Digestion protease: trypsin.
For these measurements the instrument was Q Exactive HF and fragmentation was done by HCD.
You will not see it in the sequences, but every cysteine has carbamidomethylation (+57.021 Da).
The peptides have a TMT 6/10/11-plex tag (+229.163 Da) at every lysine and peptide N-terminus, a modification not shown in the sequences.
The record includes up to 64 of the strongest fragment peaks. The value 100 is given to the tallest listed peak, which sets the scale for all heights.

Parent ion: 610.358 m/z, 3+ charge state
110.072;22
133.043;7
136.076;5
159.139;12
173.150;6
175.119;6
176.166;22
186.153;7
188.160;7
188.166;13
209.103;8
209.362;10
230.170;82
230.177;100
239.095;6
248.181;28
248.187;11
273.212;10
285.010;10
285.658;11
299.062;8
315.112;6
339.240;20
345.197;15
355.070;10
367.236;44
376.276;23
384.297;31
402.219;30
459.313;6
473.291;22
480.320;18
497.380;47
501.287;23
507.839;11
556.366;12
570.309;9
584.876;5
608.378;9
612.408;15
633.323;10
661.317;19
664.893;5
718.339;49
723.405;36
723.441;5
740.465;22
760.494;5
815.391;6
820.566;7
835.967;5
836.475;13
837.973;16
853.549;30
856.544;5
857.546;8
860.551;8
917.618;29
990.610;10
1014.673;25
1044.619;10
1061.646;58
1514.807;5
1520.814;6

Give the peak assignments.
y1 +K = 376.28, y3 +SK = 820.57, y4 +P = 917.62, y4^2 = 459.31, y5 +P = 1014.67, y5^2 = 507.84, y6^2 +P = 556.37, y7^2 +G = 584.88, y8^2 +C = 664.89, b1 +D = 345.20, b2 +G = 402.22, b3 +V = 501.29, b4 +C = 661.32, b5 +G = 718.34, b6 +P = 815.39, a3 = 473.29, a4 = 633.32, int. CGP = 315.11, immonium C(cam) = 133.04, intact tag = 230.17

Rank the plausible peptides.
DGVCGPPPSKK
Conf.: 0.99

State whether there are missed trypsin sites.
1 missed: after K10.

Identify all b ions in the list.
b1, b2, b3, b4, b5 and b6.

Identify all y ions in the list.
y1, y3, y4, y5, y6, y7 and y8.